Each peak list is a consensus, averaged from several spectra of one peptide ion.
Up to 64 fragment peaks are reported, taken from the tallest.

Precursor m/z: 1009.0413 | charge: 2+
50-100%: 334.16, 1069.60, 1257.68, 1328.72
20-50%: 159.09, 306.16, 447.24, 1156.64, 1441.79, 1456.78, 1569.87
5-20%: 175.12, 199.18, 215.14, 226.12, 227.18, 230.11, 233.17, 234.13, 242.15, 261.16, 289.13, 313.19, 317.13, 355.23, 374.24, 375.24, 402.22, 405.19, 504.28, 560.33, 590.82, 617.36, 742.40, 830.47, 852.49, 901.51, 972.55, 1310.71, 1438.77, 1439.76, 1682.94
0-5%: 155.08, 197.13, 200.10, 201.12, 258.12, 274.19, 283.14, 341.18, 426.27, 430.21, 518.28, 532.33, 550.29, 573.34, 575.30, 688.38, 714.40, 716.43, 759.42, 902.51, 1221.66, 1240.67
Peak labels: Imm-W = 159.09, y1 = 175.12, int(IL-CO) = 199.18, int(TV) = 201.12, int(IL) = 227.18, int(FI-CO) = 233.17, int(FI) = 261.16, y2 = 274.19, a2 = 306.16, b2 = 334.16, int(FIL) = 374.24, y3 = 375.24, b3 = 447.24, y4 = 504.28, a4 = 532.33, b4 = 560.33, y5 = 617.36, y6 = 716.43, b6-H2O = 742.40, y7 = 830.47, y8 = 901.51, y8 iso1 = 902.51, y9 = 972.55, y10 = 1069.60, y11 = 1156.64, y12-NH3 = 1240.67, y12 = 1257.68, y13-H2O = 1310.71, y13 = 1328.72, y14-H2O = 1439.76
First choice: WFILQ[Deamidated]ATSPAANVLETVR, 99%
Modifications: deamidation on Q5 | Molecular formula: C93H145N23O27 | Calculated monoisotopic mass: 2016.0680 Da | Bonds covered: 16 of 17 | Protein match: Aminopeptidase N (pepN, P04825) | Position in protein: 749-766 | Organism: Escherichia coli | Order not shown by the fragments: W1-F2

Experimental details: Sample species: Escherichia coli. MS2 fragmentation method: HCD.